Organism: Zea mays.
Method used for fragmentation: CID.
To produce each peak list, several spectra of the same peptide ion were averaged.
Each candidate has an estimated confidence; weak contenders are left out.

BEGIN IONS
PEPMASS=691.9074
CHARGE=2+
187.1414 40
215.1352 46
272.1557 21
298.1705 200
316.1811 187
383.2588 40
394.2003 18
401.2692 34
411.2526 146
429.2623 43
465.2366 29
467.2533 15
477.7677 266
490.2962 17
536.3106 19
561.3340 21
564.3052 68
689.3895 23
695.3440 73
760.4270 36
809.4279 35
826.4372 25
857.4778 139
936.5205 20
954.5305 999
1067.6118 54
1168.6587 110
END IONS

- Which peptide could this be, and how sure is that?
  TITIPPAQAVMLK
Confidence: 0.99
Close rivals: none

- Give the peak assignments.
  a2	187.1414
b2	215.1352
b3-H2O	298.1705
b3	316.1811
int PPAQ	394.2003
a4	401.2692
b4-H2O	411.2526
b4	429.2623
int PPAQA	465.2366
int PAQAV	467.2533
y9 2+	477.7677
y4	490.2962
y5	561.3340
int PPAQAV	564.3052
y6	689.3895
y7	760.4270
y8	857.4778
y9	954.5305
y10	1067.6118
y11	1168.6587

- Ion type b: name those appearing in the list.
  b2, b3 and b4.

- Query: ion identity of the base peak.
  m/z 954.5305 is assigned as y9, that is, the last 9 residues (PPAQAVMLK), charge 1+.

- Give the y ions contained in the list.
  y4, y5, y6, y7, y8, y9, y10 and y11.

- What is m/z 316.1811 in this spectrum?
  m/z 316.1811 corresponds to b3, i.e. the first 3 residues (TIT), charge 1+.